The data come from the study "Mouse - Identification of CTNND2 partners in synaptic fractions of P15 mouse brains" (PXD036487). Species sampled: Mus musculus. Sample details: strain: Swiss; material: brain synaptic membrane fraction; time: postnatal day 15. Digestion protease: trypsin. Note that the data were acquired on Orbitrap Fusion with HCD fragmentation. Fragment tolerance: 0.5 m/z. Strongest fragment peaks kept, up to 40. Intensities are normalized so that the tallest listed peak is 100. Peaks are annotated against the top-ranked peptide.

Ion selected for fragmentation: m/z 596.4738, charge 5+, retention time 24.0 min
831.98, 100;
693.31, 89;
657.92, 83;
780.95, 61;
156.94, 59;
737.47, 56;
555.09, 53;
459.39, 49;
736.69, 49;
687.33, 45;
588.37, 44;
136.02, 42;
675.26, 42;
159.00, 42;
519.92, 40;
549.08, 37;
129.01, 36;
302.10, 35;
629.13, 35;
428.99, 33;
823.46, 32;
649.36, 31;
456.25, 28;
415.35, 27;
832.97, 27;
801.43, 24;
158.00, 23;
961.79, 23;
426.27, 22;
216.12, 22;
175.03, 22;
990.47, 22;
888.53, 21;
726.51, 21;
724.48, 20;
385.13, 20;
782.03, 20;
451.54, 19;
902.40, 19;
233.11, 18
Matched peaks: 175.03 [y1], 426.27 [y3], 657.92 [y10++], 726.51 [y11++], 831.98 [y13++], 888.53 [y14++], 961.79 [y15++], 990.47 [y16++], 693.31 [y17+++], 459.39 [b4], 588.37 [b5], 687.33 [b6], 801.43 [b7], 902.40 [b8], 555.09 [y4 or y13+++], 136.02 [Y immonium]
Possible sequences:
1. KENSEVNTPGFLPNHDHSEQYEHNR, probability 0.99
Modifications: none; Chemical formula: C126H184N40O45; Monoisotopic mass: 2977.3339 Da; Precursor mass error: -0.4 ppm; Bonds covered: 13 of 24; Protein match: Zinc transporter ZIP10 (Slc39a10, Q6P5F6); Position in protein: 241-265; Measured neutral mass: 2977.333 Da